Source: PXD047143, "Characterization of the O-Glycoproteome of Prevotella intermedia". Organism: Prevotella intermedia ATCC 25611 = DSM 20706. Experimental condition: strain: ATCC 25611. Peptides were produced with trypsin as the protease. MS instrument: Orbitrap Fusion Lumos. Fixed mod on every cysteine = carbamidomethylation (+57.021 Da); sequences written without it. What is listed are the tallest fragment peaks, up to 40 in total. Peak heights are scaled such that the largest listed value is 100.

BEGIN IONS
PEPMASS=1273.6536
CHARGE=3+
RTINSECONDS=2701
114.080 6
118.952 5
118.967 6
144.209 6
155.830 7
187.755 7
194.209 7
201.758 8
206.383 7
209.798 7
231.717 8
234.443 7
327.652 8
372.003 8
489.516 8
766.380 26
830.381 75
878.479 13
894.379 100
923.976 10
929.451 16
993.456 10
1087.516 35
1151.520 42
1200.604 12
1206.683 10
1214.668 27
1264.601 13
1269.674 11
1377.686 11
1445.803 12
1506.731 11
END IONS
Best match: KKQNVATTELTPTETLLSATNAELIGTVPANNM[+15.9949]M[+15.9949]GK
How sure: uncertain, 60%
Neutral mass: 3817.939 Da
Identified fragments:
| m/z | ion |
|---|---|
| 894.379 | y8 |
| 993.456 | y9 |
| 1151.520 | y11 |
| 1264.601 | y12 |
| 1377.686 | y13 |
| 1506.731 | y14 |
| 1214.668 | b11 |
| 878.479 | b16^2 |
| 830.381 | y8-CH4SO |
| 929.451 | y9-CH4SO |
| 1087.516 | y11-CH4SO |
| 1200.604 | y12-CH4SO |
| 1269.674 | b24-NH3^2 |